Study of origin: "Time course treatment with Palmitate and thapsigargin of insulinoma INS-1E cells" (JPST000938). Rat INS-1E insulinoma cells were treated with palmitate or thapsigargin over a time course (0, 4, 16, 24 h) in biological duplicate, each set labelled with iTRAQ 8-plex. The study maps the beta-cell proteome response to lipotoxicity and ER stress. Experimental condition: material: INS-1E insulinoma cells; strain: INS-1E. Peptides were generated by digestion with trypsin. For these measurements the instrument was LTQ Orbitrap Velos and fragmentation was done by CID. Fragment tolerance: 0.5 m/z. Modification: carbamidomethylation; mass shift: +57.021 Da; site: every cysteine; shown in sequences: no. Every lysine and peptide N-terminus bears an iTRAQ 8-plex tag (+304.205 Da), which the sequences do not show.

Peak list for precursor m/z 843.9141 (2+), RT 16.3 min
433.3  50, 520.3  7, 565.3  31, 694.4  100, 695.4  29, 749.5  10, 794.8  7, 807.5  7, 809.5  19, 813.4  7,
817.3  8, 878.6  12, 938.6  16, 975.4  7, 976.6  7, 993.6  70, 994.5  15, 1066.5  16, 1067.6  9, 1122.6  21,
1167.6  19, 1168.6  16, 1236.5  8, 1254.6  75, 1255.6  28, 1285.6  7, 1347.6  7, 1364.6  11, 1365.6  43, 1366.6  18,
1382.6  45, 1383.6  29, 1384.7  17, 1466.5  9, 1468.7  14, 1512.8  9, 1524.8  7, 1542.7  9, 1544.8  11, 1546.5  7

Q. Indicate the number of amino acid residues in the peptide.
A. The peptide has 11 residues.

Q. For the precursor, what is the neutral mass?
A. Evaluating 2 × (m/z − 1.00728) gives 1685.814 Da.

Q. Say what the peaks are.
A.
565.3  y4
694.4  y5
809.5  y6
938.6  y7
1066.5  y8
1167.6  y9
1254.6  y10
433.3  b1
520.3  b2
749.5  b4
878.6  b5
993.6  b6
1122.6  b7
1285.6  b8
1512.8  b10
975.4  b6-H2O
976.6  b6-NH3
695.4  y5 13C
994.5  b6 13C
1067.6  y8 13C
1168.6  y9 13C
1255.6  y10 13C

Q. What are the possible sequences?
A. QSTQEDEYVQR
Certainty: 99%

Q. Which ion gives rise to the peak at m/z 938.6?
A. m/z 938.6, ion y7, the last 7 residues (EDEYVQR), charge 1+.

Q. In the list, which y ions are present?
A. y4, y5, y6, y7, y8, y9 and y10.

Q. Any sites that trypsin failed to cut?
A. No.

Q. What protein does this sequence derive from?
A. Ral GTPase-activating protein subunit alpha-2 (Ralgapa2, P86411, Rattus norvegicus), residues 1566 to 1576.